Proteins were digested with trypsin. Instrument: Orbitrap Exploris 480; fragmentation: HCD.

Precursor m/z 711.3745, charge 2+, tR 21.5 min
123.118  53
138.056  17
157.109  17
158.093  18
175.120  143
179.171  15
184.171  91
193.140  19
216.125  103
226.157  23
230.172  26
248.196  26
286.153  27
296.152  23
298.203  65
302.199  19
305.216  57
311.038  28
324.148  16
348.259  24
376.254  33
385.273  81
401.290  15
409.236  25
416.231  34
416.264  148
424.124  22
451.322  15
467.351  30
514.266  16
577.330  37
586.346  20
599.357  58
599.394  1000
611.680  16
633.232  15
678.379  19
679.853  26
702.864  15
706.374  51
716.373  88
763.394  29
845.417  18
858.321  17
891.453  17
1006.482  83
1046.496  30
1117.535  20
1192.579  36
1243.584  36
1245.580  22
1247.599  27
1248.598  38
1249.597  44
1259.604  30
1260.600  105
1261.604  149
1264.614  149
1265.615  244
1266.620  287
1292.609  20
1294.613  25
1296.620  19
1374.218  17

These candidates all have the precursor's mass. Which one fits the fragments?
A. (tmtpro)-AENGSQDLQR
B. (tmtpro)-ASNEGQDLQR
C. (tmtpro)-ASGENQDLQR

B fits best. b and y ion matches: 8 for A, 11 for B and 8 for C.

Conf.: 0.99
Assigned peaks: 175.120 -> y1, 416.264 -> y3, 716.373 -> y6, 845.417 -> y7, 1046.496 -> y9, 376.254 -> b1, 577.330 -> b3, 706.374 -> b4, 763.394 -> b5, 891.453 -> b6, 1006.482 -> b7, 157.109 -> y1-H2O, 158.093 -> y1-NH3, 286.153 -> y2-NH3, 514.266 -> y4-NH3, 348.259 -> a1, 678.379 -> a4, 702.864 -> parent-NH3++, 305.216 -> cleaved tag